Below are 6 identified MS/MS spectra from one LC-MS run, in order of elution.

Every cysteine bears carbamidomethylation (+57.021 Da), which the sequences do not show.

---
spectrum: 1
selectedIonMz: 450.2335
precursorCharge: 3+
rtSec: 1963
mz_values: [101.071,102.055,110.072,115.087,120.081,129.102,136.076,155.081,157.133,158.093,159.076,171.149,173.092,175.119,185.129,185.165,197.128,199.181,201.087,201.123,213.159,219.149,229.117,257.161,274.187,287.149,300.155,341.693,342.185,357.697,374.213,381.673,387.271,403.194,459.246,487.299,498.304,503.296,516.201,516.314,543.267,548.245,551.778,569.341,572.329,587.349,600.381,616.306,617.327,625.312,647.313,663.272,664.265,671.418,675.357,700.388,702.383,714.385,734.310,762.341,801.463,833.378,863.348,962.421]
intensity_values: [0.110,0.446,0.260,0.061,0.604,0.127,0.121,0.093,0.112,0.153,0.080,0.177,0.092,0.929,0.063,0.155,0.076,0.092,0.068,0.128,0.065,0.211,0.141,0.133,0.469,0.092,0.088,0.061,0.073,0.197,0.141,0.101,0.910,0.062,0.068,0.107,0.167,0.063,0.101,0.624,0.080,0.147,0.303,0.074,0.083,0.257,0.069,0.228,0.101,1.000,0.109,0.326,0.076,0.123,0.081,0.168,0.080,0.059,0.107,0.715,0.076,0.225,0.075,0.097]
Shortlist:
- VFREDDAELVR (confidence 99%)
Mods: none
Order not fixed by the main ion series: R3-D5
Interpreted peaks:
102.055: immonium E
120.081: immonium F
158.093: y1-NH3
173.092: int. AE-CO
175.119: y1
185.165: int. LV-CO
201.087: int. AE
213.159: int. LV
219.149: a2
257.161: y2-NH3
274.187: y2
381.673: b6++
387.271: y3
498.304: y4-H2O
516.201: int. REDD
516.314: y4
543.267: y9-NH3++
548.245: int. FRED
551.778: y9++
569.341: y5-H2O
587.349: y5
616.306: y10-H2O++
625.312: y10++
647.313: b5
702.383: y6
762.341: b6
833.378: b7
962.421: b8

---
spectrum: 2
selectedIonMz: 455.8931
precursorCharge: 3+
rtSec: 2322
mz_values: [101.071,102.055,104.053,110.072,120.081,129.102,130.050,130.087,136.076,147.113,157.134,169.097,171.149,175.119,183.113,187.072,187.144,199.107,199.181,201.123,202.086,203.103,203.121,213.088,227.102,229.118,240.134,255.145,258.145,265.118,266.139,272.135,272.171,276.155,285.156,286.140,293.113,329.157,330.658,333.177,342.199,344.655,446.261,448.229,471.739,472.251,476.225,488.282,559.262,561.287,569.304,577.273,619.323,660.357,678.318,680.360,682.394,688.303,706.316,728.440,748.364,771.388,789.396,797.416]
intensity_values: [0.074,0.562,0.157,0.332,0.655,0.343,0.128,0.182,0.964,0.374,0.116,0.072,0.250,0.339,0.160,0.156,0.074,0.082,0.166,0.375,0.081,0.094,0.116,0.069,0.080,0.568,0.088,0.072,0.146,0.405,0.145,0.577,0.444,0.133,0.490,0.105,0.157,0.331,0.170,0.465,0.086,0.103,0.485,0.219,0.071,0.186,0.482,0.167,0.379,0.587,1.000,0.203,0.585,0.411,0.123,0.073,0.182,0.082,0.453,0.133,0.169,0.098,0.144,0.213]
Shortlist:
- RDGFTEVDLGEK (confidence 99%)
Mods: none
Order not fixed by the main ion series: R1-D2
Interpreted peaks:
102.055: immonium E
120.081: immonium F
129.102: y1-H2O
130.087: y1-NH3
147.113: y1
258.145: y2-H2O
272.135: b2
276.155: y2
286.140: int. DLG
329.157: b3
333.177: y3
344.655: b6-H2O++
446.261: y4
448.229: a4
476.225: b4
559.262: b5-H2O
561.287: y5
577.273: b5
660.357: y6
678.318: a6
688.303: b6-H2O
706.316: b6
771.388: y7-H2O
789.396: y7

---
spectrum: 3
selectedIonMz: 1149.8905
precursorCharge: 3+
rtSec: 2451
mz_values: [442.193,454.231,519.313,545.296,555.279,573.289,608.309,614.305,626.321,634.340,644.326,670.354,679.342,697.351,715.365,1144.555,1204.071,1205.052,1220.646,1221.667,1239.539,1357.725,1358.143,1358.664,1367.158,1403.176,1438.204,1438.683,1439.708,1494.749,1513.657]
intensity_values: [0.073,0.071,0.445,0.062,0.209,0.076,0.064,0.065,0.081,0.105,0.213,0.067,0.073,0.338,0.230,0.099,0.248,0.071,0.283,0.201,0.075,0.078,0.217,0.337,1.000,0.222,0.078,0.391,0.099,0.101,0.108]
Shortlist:
- TPSSSIAAPGATPAPEEHHDHHPNYLVDGTTIK (confidence 90%)
Mods: none
Order not fixed by the main ion series: T1-I6, P9-T12, P13-D20, P23-L26, G29-K33
Interpreted peaks:
442.193: b5-H2O
519.313: y5
545.296: a6
555.279: b6-H2O
573.289: b6
626.321: b7-H2O
634.340: y6
644.326: b7
670.354: y12-H2O++
697.351: b8-H2O
715.365: b8
1204.071: y21++
1220.646: y11
1357.725: y12
1358.143: b26++
1358.664: y25-NH3++
1367.158: y25++
1438.204: y27++
1494.749: y13

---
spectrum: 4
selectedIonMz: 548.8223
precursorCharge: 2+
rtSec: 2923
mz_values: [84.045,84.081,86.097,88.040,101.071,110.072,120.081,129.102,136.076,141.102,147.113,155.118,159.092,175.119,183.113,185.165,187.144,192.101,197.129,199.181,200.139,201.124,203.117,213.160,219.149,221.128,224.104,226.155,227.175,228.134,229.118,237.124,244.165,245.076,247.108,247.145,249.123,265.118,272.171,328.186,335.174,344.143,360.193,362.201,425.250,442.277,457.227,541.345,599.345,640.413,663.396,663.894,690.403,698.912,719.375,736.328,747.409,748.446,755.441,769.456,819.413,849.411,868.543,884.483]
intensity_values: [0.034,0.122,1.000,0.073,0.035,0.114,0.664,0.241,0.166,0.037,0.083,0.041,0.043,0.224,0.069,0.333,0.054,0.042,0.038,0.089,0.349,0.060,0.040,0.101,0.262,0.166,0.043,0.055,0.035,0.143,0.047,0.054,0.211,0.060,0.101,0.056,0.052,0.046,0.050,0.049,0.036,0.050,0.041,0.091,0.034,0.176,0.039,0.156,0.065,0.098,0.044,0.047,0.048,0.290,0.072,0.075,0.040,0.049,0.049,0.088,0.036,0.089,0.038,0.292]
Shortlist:
- VLDEVVPAVR (confidence 99%)
Mods: none
Order not fixed by the main ion series: V1-L2, P7-V9
Interpreted peaks:
84.045: immonium E-H2O
86.097: immonium L/I
88.040: immonium D
175.119: y1
185.165: a2
213.160: b2
328.186: b3
344.143: int. DEV
425.250: y4-NH3
442.277: y4
457.227: b4
541.345: y5
640.413: y6
769.456: y7
884.483: y8

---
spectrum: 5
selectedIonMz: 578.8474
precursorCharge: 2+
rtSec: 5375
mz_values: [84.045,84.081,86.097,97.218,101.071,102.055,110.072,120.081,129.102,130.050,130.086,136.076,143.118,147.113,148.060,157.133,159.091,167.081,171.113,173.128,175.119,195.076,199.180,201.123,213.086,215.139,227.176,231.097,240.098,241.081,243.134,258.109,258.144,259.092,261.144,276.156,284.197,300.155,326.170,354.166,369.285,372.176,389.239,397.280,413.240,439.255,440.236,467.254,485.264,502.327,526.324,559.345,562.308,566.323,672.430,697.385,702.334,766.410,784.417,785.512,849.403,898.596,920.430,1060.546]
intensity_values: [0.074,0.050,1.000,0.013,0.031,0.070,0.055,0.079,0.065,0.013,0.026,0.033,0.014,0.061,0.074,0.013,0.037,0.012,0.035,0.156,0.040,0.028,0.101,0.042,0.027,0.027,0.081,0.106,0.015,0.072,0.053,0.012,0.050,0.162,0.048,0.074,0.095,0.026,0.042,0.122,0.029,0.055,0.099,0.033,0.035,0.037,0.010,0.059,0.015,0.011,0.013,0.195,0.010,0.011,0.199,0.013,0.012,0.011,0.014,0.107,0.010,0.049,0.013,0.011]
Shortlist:
- EELLLGILEK (confidence 99%)
Mods: none
Order not fixed by the main ion series: none
Interpreted peaks:
84.045: immonium E-H2O
84.081: immonium K-NH3
86.097: immonium L/I
102.055: a1
129.102: y1-H2O
130.086: y1-NH3
143.118: int. LG-CO
147.113: y1
171.113: int. LG
199.180: int. LL-CO
215.139: int. EL-CO
227.176: int. LL
231.097: a2
241.081: b2-H2O
243.134: int. EL
258.144: y2-H2O
259.092: b2
276.156: y2
284.197: int. LLG
354.166: b3-H2O
372.176: b3
389.239: y3
397.280: int. LLLG
413.240: int. GILE
467.254: b4-H2O
485.264: b4
502.327: y4
559.345: y5
672.430: y6
785.512: y7
898.596: y8

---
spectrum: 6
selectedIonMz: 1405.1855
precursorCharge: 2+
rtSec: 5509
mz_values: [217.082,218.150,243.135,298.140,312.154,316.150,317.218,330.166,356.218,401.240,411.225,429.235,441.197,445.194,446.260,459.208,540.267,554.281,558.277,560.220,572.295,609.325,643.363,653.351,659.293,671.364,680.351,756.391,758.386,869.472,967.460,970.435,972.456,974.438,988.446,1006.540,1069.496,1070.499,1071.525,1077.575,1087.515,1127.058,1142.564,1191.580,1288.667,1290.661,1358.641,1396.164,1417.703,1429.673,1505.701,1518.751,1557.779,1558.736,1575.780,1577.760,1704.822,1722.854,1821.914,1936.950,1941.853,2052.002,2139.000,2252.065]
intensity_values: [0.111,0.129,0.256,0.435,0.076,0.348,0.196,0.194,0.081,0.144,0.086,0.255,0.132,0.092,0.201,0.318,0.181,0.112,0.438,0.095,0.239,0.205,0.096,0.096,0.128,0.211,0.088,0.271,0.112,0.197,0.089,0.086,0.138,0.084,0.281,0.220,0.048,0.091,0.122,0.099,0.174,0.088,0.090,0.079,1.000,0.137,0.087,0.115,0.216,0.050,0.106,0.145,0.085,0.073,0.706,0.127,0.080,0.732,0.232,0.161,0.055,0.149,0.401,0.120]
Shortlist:
- VSEIELSDDVFGTEPNAHLFYEVAK (confidence 99%)
Mods: none
Order not fixed by the main ion series: V1-E3, P15-N16, A24-K25
Interpreted peaks:
217.082: int. SE
218.150: y2
243.135: int. EI
298.140: b3-H2O
312.154: int. SEI-H2O
316.150: b3
317.218: y3
330.166: int. SEI
356.218: int. IEL
401.240: a4
411.225: b4-H2O
429.235: b4
445.194: int. ELSD
446.260: y4
459.208: int. SEIE
540.267: b5-H2O
558.277: b5
609.325: y5
643.363: a6
653.351: b6-H2O
671.364: b6
680.351: int. PNAHLF
756.391: y6
758.386: b7
869.472: y7
970.435: b9-H2O
988.446: b9
1006.540: y8
1069.496: b10-H2O
1077.575: y9
1087.515: b10
1288.667: y11
1396.164: parent-H2O++
1417.703: y12
1518.751: y13
1557.779: y14-H2O
1558.736: y14-NH3
1575.780: y14
1704.822: y15-H2O
1722.854: y15
1821.914: y16
1936.950: y17
2139.000: y19
2252.065: y20

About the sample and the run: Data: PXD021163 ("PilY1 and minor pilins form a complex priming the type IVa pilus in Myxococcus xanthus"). Biological source: Myxococcus xanthus DK 1622. The sample: strain: DK1622 derivative. The enzyme used for digestion was trypsin. Instrument used: Q Exactive.